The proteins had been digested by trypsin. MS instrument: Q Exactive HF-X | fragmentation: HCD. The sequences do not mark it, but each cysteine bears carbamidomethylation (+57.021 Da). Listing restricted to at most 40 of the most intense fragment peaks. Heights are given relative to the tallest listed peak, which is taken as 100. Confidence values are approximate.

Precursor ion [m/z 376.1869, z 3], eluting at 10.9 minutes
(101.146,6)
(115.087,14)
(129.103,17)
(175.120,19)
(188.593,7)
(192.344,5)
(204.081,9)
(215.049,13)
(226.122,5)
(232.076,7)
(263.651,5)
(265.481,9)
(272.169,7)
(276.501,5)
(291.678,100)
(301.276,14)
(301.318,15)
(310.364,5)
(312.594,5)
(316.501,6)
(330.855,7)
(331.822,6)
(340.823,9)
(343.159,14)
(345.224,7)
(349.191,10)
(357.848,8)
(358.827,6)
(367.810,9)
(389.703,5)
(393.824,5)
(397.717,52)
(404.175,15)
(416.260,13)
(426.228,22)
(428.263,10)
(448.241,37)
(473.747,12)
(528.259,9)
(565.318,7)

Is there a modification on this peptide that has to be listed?
Modifications to report: none.

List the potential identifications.
ACTPDGPRPR (0.99)

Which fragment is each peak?
175.120 → y1
204.081 → a2
232.076 → b2
265.481 → y7^3
272.169 → y2
291.678 → y5^2
349.191 → y6^2
397.717 → y7^2
448.241 → y8^2
528.259 → y9^2
565.318 → y5-NH3